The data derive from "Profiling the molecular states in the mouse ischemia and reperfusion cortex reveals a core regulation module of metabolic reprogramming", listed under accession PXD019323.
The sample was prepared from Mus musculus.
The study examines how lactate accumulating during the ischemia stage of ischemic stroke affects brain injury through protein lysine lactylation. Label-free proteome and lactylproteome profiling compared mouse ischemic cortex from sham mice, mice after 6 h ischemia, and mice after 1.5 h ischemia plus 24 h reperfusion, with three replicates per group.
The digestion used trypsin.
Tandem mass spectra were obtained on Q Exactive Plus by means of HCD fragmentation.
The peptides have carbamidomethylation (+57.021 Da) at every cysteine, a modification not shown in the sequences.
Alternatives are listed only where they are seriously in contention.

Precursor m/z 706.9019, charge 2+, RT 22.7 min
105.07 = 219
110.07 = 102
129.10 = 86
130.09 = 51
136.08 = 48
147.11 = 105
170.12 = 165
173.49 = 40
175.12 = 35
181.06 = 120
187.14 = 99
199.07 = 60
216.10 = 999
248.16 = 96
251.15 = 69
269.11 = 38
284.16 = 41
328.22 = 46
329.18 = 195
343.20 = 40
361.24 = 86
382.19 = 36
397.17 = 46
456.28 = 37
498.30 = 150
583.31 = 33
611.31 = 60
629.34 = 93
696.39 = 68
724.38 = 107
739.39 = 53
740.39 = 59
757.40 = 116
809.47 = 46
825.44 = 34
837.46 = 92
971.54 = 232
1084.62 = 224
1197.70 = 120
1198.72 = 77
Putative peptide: SQILK(hib)QMHLTK (0.90)
Mods: hydroxyisobutyrylation on K5
Precursor error: +2.5 ppm
Share of listed intensity explained: 71%
Bonds covered: 9 of 10
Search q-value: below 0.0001
Protein: Solute carrier family 12 member 5 (Slc12a5, Q91V14)
Protein positions: 936-946
Taxon: Mus musculus
Observed mass: 1411.789 Da
Fragment assignments: {"b2": 216.10, "y7": 971.54, "y8": 1084.62, "b3": 329.18, "y4": 498.30, "y9": 1197.70, "y6": 757.40, "y1": 147.11, "H immonium": 110.07, "y2": 248.16, "y5": 629.34, "y3": 361.24, "y1-H2O": 129.10, "int HL": 251.15, "b2-NH3": 199.07, "y6-NH3": 740.39, "y6-H2O": 739.39, "y1-NH3": 130.09, "int LK(hib)": 328.22, "int QMH": 397.17, "int K(hib)Q": 343.20, "int MH": 269.11, "int LK(hib)Q": 456.28, "int MHL": 382.19}